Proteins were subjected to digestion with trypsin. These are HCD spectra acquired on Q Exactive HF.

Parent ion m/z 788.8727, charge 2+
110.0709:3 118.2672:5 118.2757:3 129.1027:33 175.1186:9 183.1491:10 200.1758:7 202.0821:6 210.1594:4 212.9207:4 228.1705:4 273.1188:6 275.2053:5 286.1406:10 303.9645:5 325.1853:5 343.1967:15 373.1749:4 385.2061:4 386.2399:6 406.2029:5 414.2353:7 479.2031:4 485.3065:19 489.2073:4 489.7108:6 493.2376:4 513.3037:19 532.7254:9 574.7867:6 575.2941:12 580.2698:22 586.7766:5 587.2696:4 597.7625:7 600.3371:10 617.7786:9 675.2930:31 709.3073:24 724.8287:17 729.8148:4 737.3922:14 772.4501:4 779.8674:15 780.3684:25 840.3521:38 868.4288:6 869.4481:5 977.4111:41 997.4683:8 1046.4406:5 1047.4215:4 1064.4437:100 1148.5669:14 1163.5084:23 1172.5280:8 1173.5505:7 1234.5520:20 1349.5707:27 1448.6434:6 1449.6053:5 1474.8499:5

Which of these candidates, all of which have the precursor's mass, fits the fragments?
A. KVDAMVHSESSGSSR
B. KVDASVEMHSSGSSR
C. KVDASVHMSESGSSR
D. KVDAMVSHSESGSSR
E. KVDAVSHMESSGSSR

E - KVDAVSHMESSGSSR.

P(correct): 99%
Assigned peaks: 1064.44 = y10, 977.41 = y9, 840.35 = y8, 675.29 = y13^2, 1349.57 = y13, 780.37 = p-NH3^2, 709.31 = y7, 1163.51 = y11, 580.27 = y6, 1234.55 = y12, 513.30 = b5, 485.31 = a5, 724.83 = y14^2, 779.87 = p-H2O^2, 343.20 = b3, 737.39 = b7, 286.14 = int VDA, 600.34 = b6, 617.78 = y12^2, 175.12 = y1, 532.73 = y10^2, 997.47 = b9, 414.24 = b4, 200.18 = a2, 868.43 = b8, 1448.64 = y14, 386.24 = a4, 406.20 = y4, 1046.44 = y10-H2O, 325.19 = b3-H2O, 493.24 = y5, 489.21 = y9^2, 1047.42 = y10-NH3, 210.16 = b2-H2O, 385.21 = int VDAV, 373.17 = int DAVS, 228.17 = b2, 110.07 = imm H